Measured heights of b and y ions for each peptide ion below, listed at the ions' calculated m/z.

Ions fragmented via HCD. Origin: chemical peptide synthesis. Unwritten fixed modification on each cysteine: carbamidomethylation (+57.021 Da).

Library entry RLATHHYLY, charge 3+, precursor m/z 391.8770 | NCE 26
	(182.081 408) (y1)
	(270.192 5) (b2)
	(290.172 9) (b5(2+))
	(295.165 31) (y2)
	(341.230 14) (b3)
	(358.701 999) (b6(2+))
	(440.233 967) (b7(2+))
	(442.277 13) (b4)
	(496.775 256) (b8(2+))
	(579.336 366) (b5)
	(716.395 90) (b6)
	(732.346 5) (y5)
	(879.458 6) (b7)

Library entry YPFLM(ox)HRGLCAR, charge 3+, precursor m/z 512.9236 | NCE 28
	(175.119 30) (y1)
	(261.123 99) (b2)
	(366.700 15) (y6(2+))
	(408.192 24) (b3)
	(435.230 59) (y7(2+))
	(508.747 138) (y8(2+))
	(521.276 11) (b4)
	(565.289 295) (y9(2+))
	(566.292 56) (b9(2+))
	(576.292 35) (y5)
	(638.824 999) (y10(2+))
	(646.307 43) (b10(2+))
	(668.311 32) (b5)
	(681.826 21) (b11(2+))
	(687.350 647) (y11(2+))
	(869.452 14) (y7)

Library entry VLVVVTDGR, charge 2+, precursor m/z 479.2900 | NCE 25
	(175.119 6) (y1)
	(213.160 999) (b2)
	(232.140 110) (y2)
	(274.145 12) (y5(2+))
	(312.228 428) (b3)
	(323.680 18) (y6(2+))
	(347.167 53) (y3)
	(373.214 107) (y7(2+))
	(411.297 156) (b4)
	(429.756 22) (y8(2+))
	(448.215 280) (y4)
	(510.365 27) (b5)
	(547.283 740) (y5)
	(611.413 4) (b6)
	(646.352 892) (y6)
	(726.440 2) (b7)
	(745.420 992) (y7)
	(858.504 61) (y8)

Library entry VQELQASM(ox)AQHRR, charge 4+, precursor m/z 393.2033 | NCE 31
	(175.119 416) (y1)
	(228.134 703) (b2)
	(234.643 15) (y3(2+))
	(298.672 25) (y4(2+))
	(301.152 59) (y7(3+))
	(334.191 391) (y5(2+))
	(357.177 844) (b3)
	(407.709 251) (y6(2+))
	(451.225 659) (y7(2+))
	(468.279 23) (y3)
	(470.261 311) (b4)
	(486.743 999) (y8(2+))
	(550.773 81) (y9(2+))
	(598.320 72) (b5)
	(620.293 52) (b11(2+))

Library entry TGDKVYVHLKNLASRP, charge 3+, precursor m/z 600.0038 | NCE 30
	(116.071 350) (y1)
	(393.235 190) (y7(2+))
	(430.241 599) (y4)
	(449.777 189) (y8(2+))
	(450.732 477) (b8(2+))
	(501.267 224) (b5)
	(507.274 577) (b9(2+))
	(518.307 276) (y9(2+))
	(543.325 198) (y5)
	(571.322 459) (b10(2+))
	(649.372 684) (y11(2+))
	(657.368 999) (y6)
	(698.907 607) (y12(2+))
	(785.463 525) (y7)

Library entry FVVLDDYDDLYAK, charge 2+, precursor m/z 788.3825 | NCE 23
	(147.113 37) (y1)
	(218.150 88) (y2)
	(247.144 999) (b2)
	(346.213 652) (b3)
	(381.213 81) (y3)
	(444.211 2) (y7(2+))
	(459.297 140) (b4)
	(494.297 33) (y4)
	(559.238 4) (y9(2+))
	(574.324 77) (b5)
	(609.324 33) (y5)
	(615.780 41) (y10(2+))
	(665.314 339) (y11(2+))
	(689.350 35) (b6)
	(714.848 33) (y12(2+))
	(724.351 68) (y6)
	(852.414 12) (b7)
	(887.415 81) (y7)
	(967.441 8) (b8)
	(1002.441 154) (y8)
	(1082.468 10) (b9)
	(1117.468 545) (y9)
	(1195.552 14) (b10)
	(1230.552 485) (y10)
	(1329.621 445) (y11)
	(1358.615 10) (b11)
	(1428.689 9) (y12)
	(1429.652 8) (b12)

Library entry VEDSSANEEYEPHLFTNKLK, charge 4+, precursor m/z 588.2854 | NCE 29
	(147.113 103) (y1)
	(229.118 225) (b2)
	(260.197 85) (y2)
	(344.145 100) (b3)
	(375.729 14) (y6(2+))
	(388.292 20) (y3)
	(431.177 69) (b4)
	(463.922 32) (y11(3+))
	(500.801 153) (y8(2+))
	(518.209 83) (b5)
	(549.327 999) (y9(2+))
	(587.965 37) (y14(3+))
	(589.246 98) (b6)
	(603.382 74) (y5)
	(613.848 107) (y10(2+))
	(695.380 780) (y11(2+))
	(703.289 85) (b7)
	(750.451 158) (y6)
	(759.901 359) (y12(2+))
	(824.422 197) (y13(2+))
	(832.332 58) (b8)
	(863.535 134) (y7)
	(881.444 90) (y14(2+))
	(916.963 21) (y15(2+))
	(960.479 21) (y16(2+))
	(1000.594 25) (y8)
	(1003.995 16) (y17(2+))
	(1097.647 181) (y9)

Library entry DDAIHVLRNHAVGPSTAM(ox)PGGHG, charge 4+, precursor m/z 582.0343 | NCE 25
	(212.601 148) (y5(2+))
	(213.098 33) (y2)
	(286.118 91) (y6(2+))
	(321.637 67) (y7(2+))
	(327.141 54) (y4)
	(424.194 999) (y5)
	(571.229 206) (y6)
	(621.821 59) (b11(2+))
	(634.648 111) (b18(3+))
	(642.266 51) (y7)
	(671.355 77) (b12(2+))
	(699.865 202) (b13(2+))
	(791.908 109) (b15(2+))
	(842.432 255) (b16(2+))
	(877.950 492) (b17(2+))
	(951.468 105) (b18(2+))

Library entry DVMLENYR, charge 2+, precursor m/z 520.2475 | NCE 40
	(175.119 792) (y1)
	(215.103 672) (b2)
	(338.182 195) (y2)
	(346.143 88) (b3)
	(452.225 402) (y3)
	(581.268 820) (y4)
	(694.352 999) (y5)
	(825.392 883) (y6)

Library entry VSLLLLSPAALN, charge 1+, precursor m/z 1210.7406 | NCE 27
	(413.276 184) (b4)
	(485.272 999) (y5)
	(526.360 305) (b5)
	(572.304 458) (y6)
	(639.444 97) (b6)
	(726.476 205) (b7)
	(965.603 121) (b10)

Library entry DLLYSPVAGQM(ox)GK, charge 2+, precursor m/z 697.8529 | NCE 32
	(147.113 9) (y1)
	(204.134 25) (y2)
	(229.118 999) (b2)
	(342.202 506) (b3)
	(351.170 88) (y3)
	(353.681 7) (y7(2+))
	(402.208 160) (y8(2+))
	(445.724 52) (y9(2+))
	(479.228 55) (y4)
	(505.266 67) (b4)
	(536.250 198) (y5)
	(592.298 37) (b5)
	(607.287 267) (y6)
	(689.350 7) (b6)
	(706.355 59) (y7)
	(803.408 680) (y8)
	(890.440 484) (y9)
	(1053.503 251) (y10)
	(1166.587 29) (y11)

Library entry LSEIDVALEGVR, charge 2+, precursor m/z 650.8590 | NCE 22
	(175.119 127) (y1)
	(201.123 271) (b2)
	(274.187 48) (y2)
	(330.166 557) (b3)
	(331.209 318) (y3)
	(372.224 3) (y7(2+))
	(429.738 5) (y8(2+))
	(443.250 304) (b4)
	(460.251 324) (y4)
	(486.280 27) (y9(2+))
	(550.801 196) (y10(2+))
	(558.277 240) (b5)
	(573.336 433) (y5)
	(594.317 109) (y11(2+))
	(644.373 999) (y6)
	(657.345 232) (b6)
	(728.383 153) (b7)
	(743.441 341) (y7)
	(841.467 66) (b8)
	(858.468 946) (y8)
	(970.509 62) (b9)
	(971.552 389) (y9)
	(1027.531 16) (b10)
	(1100.595 221) (y10)
	(1126.599 29) (b11)
	(1187.627 119) (y11)

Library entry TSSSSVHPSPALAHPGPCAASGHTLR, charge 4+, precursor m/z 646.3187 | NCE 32
	(175.119 116) (y1)
	(189.087 246) (b2)
	(263.658 35) (y4(2+))
	(292.169 29) (y5(2+))
	(335.685 31) (y6(2+))
	(371.204 22) (y7(2+))
	(389.251 31) (y3)
	(406.722 23) (y8(2+))
	(408.536 45) (y12(3+))
	(526.310 26) (y4)
	(535.264 255) (y10(2+))
	(563.775 95) (y11(2+))
	(571.627 121) (y17(3+))
	(583.331 50) (y5)
	(612.301 999) (y12(2+))
	(632.988 66) (y19(3+))
	(638.304 32) (b20(3+))
	(670.363 141) (y6)
	(678.674 117) (y20(3+))
	(680.831 64) (y13(2+))
	(686.310 99) (b7)
	(686.322 99) (b22(3+))
	(716.349 42) (y14(2+))
	(740.708 47) (y22(3+))
	(741.400 126) (y7)
	(769.719 89) (y23(3+))
	(798.729 388) (y24(3+))
	(803.385 40) (b25(3+))
	(808.410 44) (y16(2+))
	(812.437 74) (y8)
	(827.740 151) (y25(3+))
	(856.936 131) (y17(2+))
	(900.452 75) (y18(2+))
	(948.979 474) (y19(2+))
	(1017.508 45) (y20(2+))
	(1069.521 54) (y10)
	(1126.542 37) (y11)
	(1222.606 70) (b13)
	(1223.595 267) (y12)

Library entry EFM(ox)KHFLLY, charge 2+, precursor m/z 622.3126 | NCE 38
	(182.081 999) (y1)
	(277.118 109) (b2)
	(295.165 678) (y2)
	(345.157 58) (b5(2+))
	(346.692 71) (y5(2+))
	(418.692 162) (b6(2+))
	(424.154 91) (b3)
	(475.234 79) (b7(2+))
	(689.308 113) (b5)
	(692.377 104) (y5)
	(836.376 358) (b6)
	(949.460 184) (b7)
	(967.507 53) (y7)